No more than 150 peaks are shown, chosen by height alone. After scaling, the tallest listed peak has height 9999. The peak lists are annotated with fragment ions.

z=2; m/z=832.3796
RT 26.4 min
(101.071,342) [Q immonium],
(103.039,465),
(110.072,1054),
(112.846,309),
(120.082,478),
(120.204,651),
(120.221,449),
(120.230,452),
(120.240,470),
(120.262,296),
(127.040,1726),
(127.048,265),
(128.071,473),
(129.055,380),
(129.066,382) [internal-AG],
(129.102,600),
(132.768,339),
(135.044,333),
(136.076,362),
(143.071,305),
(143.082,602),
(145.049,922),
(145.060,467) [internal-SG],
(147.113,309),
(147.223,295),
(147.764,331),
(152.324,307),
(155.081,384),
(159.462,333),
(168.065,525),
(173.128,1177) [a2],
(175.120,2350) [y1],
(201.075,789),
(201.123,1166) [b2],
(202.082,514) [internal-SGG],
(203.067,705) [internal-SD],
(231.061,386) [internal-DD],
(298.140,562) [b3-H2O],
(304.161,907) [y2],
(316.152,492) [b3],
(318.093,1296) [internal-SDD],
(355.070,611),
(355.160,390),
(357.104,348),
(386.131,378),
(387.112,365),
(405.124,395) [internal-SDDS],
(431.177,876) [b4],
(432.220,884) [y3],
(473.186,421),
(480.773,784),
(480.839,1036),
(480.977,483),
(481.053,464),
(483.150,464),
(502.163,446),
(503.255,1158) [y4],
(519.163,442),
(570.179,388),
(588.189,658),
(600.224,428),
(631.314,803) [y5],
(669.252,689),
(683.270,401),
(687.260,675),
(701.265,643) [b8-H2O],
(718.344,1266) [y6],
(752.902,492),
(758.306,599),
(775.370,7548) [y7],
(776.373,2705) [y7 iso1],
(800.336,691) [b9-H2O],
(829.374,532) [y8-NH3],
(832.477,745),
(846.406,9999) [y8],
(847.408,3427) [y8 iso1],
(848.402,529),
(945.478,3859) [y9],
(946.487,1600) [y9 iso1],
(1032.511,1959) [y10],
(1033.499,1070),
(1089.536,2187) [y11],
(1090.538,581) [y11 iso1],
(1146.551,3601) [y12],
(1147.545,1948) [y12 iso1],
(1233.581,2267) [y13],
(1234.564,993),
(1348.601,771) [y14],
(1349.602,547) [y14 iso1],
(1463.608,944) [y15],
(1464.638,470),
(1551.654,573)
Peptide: ISDDSGGSVAGSQAQER
Probability correct: 99%
PTMs: none
Molecular formula: C64H106N22O30
Precursor error: +0.1 ppm
Share of listed intensity explained: 68%
Source protein: Uncharacterized protein DmX (Rbcn-3A, Q24593)
Residues: 2255-2271
Species: Drosophila melanogaster

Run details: organism=Drosophila melanogaster. Proteolytic enzyme: trypsin. Acquired on Q Exactive with HCD.